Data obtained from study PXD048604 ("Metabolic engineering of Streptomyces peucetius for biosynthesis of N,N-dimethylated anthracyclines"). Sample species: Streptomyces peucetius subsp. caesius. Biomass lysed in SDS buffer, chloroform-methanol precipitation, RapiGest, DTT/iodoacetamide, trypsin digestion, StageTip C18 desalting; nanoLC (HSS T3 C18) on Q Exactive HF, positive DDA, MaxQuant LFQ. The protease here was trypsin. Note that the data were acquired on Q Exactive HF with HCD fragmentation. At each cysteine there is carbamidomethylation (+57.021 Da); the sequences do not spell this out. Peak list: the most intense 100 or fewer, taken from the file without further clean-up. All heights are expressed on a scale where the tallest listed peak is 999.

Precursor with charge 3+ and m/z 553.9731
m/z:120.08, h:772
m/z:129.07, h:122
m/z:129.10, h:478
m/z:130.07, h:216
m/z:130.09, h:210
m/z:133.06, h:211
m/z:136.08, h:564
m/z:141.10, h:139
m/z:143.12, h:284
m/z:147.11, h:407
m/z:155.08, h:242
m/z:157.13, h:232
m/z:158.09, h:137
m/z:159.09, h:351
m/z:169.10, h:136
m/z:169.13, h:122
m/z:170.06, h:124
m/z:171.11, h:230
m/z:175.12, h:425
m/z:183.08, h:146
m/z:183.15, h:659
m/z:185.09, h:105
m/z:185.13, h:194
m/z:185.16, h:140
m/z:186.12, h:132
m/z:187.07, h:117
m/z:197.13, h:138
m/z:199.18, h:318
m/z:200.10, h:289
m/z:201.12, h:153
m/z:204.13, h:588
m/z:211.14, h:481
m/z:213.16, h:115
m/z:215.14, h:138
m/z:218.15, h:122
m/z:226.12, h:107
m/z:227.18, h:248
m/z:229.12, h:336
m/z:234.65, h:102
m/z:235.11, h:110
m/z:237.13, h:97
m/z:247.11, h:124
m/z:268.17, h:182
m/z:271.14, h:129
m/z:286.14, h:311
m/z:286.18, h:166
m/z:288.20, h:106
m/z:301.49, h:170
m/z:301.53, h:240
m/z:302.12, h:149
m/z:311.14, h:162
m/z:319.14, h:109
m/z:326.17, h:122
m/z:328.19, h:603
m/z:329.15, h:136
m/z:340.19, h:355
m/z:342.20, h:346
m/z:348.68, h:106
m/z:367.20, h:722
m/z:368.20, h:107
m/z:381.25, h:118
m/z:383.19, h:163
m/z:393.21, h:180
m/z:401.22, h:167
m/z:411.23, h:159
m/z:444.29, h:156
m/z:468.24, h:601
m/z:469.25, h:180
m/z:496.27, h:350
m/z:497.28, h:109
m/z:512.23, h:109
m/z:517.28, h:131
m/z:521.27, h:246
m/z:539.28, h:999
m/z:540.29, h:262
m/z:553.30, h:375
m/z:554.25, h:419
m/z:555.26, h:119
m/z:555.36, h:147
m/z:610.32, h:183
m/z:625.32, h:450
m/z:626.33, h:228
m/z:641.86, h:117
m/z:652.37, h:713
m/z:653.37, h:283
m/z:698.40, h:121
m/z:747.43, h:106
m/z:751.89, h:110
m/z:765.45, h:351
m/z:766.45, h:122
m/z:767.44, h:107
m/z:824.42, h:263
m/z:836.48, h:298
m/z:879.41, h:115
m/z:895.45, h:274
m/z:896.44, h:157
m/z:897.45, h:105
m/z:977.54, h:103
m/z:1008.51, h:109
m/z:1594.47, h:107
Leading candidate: LGDPIEAQALLATYGK
Probability correct: 0.99
PTMs: none
Elemental formula: C75H122N18O24
Calculated monoisotopic mass: 1658.8879 Da
Precursor mass error: +5.7 ppm
Share of listed intensity explained: 48%
Observed mass: 1658.897 Da
Stretches of unproven order: L1-G2, A7-Q8
Annotated peaks: 129.10 y1-18, 130.09 y1-17, 136.08 immonium Y, 143.12 a2, 147.11 y1, 171.11 b2, 186.12 y2-18, 204.13 y2, 268.17 int(LAT-18), 271.14 int(AQA), 286.14 b3, 286.18 int(LAT), 311.14 int(EAQ-18), 326.17 int(DPI), 329.15 int(EAQ), 340.19 int(PIE), 367.20 y3, 368.20 y3 iso1, 383.19 b4, 411.23 int(PIEA), 468.24 y4, 469.25 y4 iso1, 496.27 b5, 497.28 b5 iso1, 521.27 y5-18, 539.28 y5, 540.29 y5 iso1, 625.32 b6, 626.33 b6 iso1, 652.37 y6, 653.37 y6 iso1, 747.43 y7-18, 765.45 y7, 766.45 y7 iso1, 824.42 b8, 836.48 y8, 895.45 b9